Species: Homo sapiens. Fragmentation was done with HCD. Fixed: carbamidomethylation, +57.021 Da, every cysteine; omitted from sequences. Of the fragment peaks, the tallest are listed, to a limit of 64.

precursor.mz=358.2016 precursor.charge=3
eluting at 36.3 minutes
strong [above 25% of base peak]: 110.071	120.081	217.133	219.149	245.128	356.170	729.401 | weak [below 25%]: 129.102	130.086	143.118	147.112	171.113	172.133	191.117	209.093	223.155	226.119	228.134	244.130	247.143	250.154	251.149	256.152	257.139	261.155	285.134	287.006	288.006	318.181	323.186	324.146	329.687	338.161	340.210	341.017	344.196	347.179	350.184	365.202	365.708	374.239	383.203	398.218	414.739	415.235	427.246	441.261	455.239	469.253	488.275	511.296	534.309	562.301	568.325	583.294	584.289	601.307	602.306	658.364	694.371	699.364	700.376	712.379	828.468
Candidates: {"PFVAFHINK": "very high, 99%"}
Mods: none
Error: -3.3 ppm
Protein's organism: Homo sapiens
Neutral mass: 1071.583 Da
Residues the ladder does not order: none
Peak assignments:
- immonium H, 110.071
- immonium F, 120.081
- y1-H2O+, 129.102
- y1-NH3+, 130.086
- int(VA-CO), 143.118
- y1+, 147.112
- int(VA), 171.113
- a2+, 217.133
- int(FV-CO), 219.149
- int(HI-CO), 223.155
- int(IN), 228.134
- y2-NH3+, 244.130
- b2+, 245.128
- int(FV), 247.143
- int(HI), 251.149
- y4++, 256.152
- int(FH-CO), 257.139
- y2+, 261.155
- int(FH), 285.134
- int(FVA), 318.181
- y5++, 329.687
- b3+, 344.196
- b6++, 350.184
- int(AFH), 356.170
- y6++, 365.202
- y3+, 374.239
- int(FHI), 398.218
- y7++, 414.739
- b4+, 415.235
- b8-NH3++, 455.239
- int(AFHI), 469.253
- y8++, 488.275
- y4+, 511.296
- a5+, 534.309
- b5+, 562.301
- y5+, 658.364
- b6+, 699.364
- y6-NH3+, 712.379
- y6+, 729.401
- y7+, 828.468